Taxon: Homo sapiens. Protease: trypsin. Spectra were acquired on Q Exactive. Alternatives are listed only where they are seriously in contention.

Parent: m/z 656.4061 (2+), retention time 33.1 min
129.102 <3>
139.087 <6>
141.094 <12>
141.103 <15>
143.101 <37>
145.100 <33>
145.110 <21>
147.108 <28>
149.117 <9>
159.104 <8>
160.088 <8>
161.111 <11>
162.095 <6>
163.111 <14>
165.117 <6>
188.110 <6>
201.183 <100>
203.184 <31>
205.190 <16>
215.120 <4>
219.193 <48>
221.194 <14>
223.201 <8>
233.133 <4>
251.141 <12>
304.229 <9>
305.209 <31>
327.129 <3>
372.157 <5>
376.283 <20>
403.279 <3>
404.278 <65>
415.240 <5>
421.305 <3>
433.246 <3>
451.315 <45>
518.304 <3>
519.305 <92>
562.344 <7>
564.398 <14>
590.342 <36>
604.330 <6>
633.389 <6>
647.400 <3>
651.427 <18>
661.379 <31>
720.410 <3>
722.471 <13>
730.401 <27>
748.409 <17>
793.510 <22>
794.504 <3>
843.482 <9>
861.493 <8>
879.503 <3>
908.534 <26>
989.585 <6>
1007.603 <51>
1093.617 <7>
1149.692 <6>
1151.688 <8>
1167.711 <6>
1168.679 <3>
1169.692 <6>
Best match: (itraq8)-VDAASLK(itraq8), confident, 99%
Modified residues: an iTRAQ 8-plex tag on the N-terminus and an iTRAQ 8-plex tag on K7
Chemical formula: C44[13C]14H102N14[15N]2O17
Calculated mass: 1310.8019 Da
Precursor mass error: -3.3 ppm
Share of listed intensity explained: 45%
Source protein: Decorin (DCN, P07585)
Protein positions: 236-242
Precursor neutral mass: 1310.798 Da
Order not shown by the fragments: none
Assigned peaks: 451.315 [y1 +K(itraq8)], 564.398 [y2 +L], 651.427 [y3 +S], 722.471 [y4 +A], 793.510 [y5 +A], 908.534 [y6 +D], 404.278 [b1 +(itraq8)-V], 519.305 [b2 +D], 590.342 [b3 +A], 661.379 [b4 +A], 748.409 [b5 +S], 861.493 [b6 +L], 730.401 [b5-H2O], 843.482 [b6-H2O], 376.283 [a1], 562.344 [a3], 720.410 [a5], 647.400 [parent-H2O++], 305.209 [intact tag]